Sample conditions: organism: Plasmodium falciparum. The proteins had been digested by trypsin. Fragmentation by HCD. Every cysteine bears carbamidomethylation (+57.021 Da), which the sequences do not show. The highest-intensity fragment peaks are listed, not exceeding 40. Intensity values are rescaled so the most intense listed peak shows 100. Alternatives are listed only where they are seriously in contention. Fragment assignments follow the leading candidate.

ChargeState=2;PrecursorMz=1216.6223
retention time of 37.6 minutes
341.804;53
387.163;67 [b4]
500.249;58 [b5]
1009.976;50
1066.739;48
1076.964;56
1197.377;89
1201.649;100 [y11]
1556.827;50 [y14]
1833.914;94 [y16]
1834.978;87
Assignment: NTGNIVYNNIQGQGELLQSIEK
Assignment confidence: 60%
Alternatives: none close
Observed mass: 2431.230 Da